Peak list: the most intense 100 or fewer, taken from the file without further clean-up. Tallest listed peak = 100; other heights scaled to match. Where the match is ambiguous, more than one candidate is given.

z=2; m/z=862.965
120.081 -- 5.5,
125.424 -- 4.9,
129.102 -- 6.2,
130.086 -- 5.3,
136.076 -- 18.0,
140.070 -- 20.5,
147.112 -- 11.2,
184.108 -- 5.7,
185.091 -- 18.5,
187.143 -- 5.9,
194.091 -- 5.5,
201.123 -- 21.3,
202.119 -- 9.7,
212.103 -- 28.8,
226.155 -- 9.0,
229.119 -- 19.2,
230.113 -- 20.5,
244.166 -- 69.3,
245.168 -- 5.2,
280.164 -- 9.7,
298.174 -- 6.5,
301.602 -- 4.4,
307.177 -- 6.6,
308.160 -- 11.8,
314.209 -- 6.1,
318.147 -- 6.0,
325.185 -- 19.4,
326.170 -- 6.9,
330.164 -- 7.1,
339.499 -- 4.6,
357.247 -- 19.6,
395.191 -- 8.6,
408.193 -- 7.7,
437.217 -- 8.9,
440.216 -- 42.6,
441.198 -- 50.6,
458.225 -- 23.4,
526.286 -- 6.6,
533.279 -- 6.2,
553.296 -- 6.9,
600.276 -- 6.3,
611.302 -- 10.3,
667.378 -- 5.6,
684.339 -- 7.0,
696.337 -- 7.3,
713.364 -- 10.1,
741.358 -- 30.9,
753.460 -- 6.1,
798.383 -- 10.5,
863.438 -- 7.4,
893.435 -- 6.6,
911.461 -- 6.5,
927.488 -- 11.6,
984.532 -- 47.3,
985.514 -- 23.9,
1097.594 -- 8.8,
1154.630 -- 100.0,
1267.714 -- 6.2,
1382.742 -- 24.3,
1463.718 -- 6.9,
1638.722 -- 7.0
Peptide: QTLDIGIGPYFYLPK 0.99
Modifications: none
Elemental formula: C84H125N17O22
Theoretical neutral mass: 1723.9185 Da
Cleavages seen: 11 of 14
Measured neutral mass: 1723.915 Da
Order not fixed by the main ion series: Q1-T2, P9-Y10, F11-Y12
Assigned peaks: imm. F = 120.081; y1-18 = 129.102; y1-17 = 130.086; imm. Y = 136.076; y1 = 147.112; int. LD-28 = 201.123; a2 = 202.119; b2-18 = 212.103; y2-18 = 226.155; int. LD = 229.119; b2 = 230.113; y2 = 244.166; y2 13C = 245.168; int. GPY = 318.147; b3-18 = 325.185; b3-17 = 326.170; int. TLD = 330.164; y3 = 357.247; int. PYF = 408.193; b4-18 = 440.216; b4-17 = 441.198; b4 = 458.225; b5-18 = 553.296; b6-17 = 611.302; y5 = 667.378; int. PYFYL = 684.339; y7 = 927.488; y8 = 984.532; y9 = 1097.594; y10 = 1154.630; y11 = 1267.714; y12 = 1382.742

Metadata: Sample origin: Verticillium dahliae JR2. Recorded for this sample: strain: JR2; material: mycelium; medium: potato dextrose medium; time: 72 h growth; extract: GFP-Trap affinity pull-down. Peptides were produced with trypsin as the protease. The peptides were measured on Q Exactive HF. Where isotope peaks gave a fragment's charge, it was converted to its singly charged m/z.